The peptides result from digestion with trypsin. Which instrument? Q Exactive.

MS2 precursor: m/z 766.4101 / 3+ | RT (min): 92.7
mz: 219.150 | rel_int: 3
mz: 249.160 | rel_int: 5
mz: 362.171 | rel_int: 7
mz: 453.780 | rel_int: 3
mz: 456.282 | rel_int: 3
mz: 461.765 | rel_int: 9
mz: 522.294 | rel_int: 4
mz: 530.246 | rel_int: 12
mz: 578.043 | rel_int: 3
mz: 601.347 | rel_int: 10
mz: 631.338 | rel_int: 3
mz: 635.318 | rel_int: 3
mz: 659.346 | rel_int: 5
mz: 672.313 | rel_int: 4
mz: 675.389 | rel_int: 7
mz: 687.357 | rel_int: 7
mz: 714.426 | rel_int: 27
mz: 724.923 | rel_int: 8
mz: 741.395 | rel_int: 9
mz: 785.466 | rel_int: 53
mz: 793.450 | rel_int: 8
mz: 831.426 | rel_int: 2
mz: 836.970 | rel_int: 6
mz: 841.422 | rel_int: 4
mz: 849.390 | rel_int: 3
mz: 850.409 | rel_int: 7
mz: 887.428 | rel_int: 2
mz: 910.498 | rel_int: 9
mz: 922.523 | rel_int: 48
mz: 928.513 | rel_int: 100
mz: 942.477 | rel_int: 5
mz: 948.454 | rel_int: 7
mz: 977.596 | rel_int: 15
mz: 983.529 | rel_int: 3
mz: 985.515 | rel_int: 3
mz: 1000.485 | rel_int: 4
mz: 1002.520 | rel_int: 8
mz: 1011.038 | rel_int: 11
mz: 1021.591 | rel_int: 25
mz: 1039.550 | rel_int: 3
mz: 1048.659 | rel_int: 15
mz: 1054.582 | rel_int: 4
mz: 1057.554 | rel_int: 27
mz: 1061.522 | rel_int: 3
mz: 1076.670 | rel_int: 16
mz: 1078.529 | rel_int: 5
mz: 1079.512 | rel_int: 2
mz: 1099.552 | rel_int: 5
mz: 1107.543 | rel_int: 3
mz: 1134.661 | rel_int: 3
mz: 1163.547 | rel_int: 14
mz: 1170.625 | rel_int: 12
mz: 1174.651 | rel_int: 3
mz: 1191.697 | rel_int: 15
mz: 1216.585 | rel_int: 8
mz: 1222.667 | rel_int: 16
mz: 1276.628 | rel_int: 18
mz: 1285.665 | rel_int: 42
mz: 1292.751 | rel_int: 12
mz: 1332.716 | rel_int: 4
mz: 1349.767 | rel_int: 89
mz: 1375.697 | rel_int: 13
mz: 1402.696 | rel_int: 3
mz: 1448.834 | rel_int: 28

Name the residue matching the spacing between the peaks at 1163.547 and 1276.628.
The spacing of 113.081 matches leucine or isoleucine (L/I), whose residue mass is 113.084.

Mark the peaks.
  601.347 y5
  714.426 y6
  785.466 y7
  922.523 y8
  461.765 y8++
  1021.591 y9
  1134.661 y10
  1191.697 y11
  1292.751 y12
  1349.767 y13
  675.389 y13++
  1448.834 y14
  724.923 y14++
  793.450 y15++
  836.970 y16++
  910.498 y17++
  1011.038 y19++
  849.390 b7
  948.454 b8
  1163.547 b11
  1276.628 b12
  1375.697 b13
  1002.520 y19-NH3++
  249.160 a2

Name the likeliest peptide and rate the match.
YLNSFSHVGTGIVHAINNVVR
ID confidence: 99%
Other candidates: none close

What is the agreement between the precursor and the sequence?
Computed m/z 766.4098, giving +0.4 ppm error.

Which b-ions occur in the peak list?
b7, b8, b11, b12 and b13.

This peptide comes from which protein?
Collagen alpha-2(VI) chain (Col6a2, Q02788), residues 925 to 945.